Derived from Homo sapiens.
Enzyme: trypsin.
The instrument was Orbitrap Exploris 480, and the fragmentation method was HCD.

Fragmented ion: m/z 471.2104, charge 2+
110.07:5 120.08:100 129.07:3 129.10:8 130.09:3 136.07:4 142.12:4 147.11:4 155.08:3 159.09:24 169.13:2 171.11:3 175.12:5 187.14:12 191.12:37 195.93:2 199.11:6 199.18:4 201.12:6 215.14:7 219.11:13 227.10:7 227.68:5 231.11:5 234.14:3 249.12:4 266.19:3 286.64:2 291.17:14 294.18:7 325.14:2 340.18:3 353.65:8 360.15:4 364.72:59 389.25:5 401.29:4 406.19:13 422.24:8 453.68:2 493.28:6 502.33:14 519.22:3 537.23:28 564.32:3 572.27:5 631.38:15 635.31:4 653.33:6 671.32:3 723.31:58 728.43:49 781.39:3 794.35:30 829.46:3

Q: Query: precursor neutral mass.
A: Computed: 940.406 Da. Method: (m/z − 1.00728) × 2.

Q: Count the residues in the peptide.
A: Number of residues: 8.

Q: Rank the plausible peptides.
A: FAWMDGSK
Estimated confidence: confident

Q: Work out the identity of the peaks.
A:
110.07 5 ?
120.08 100 Imm-F
129.07 3 ?
129.10 8 y1-H2O
130.09 3 y1-NH3
136.07 4 ?
142.12 4 ?
147.11 4 y1
155.08 3 ?
159.09 24 Imm-W
169.13 2 ?
171.11 3 ?
175.12 5 ?
187.14 12 ?
191.12 37 a2
195.93 2 ?
199.11 6 ?
199.18 4 ?
201.12 6 ?
215.14 7 ?
219.11 13 b2
227.10 7 ?
227.68 5 ?
231.11 5 ?
234.14 3 y2
249.12 4 ?
266.19 3 ?
286.64 2 ?
291.17 14 y3
294.18 7 ?
325.14 2 ?
340.18 3 ?
353.65 8 y6-NH3^2
360.15 4 ?
364.72 59 ?
389.25 5 ?
401.29 4 ?
406.19 13 y4
422.24 8 ?
453.68 2 ?
493.28 6 ?
502.33 14 ?
519.22 3 y5-H2O
537.23 28 y5
564.32 3 ?
572.27 5 ?
631.38 15 ?
635.31 4 ?
653.33 6 ?
671.32 3 ?
723.31 58 y6
728.43 49 ?
781.39 3 ?
794.35 30 y7
829.46 3 ?
Looks chimeric with: ITPELLTR (2+), giving y1 = 175.12; b2 = 215.14; y3 = 389.25; y4 = 502.33; y5 = 631.38; y6 = 728.43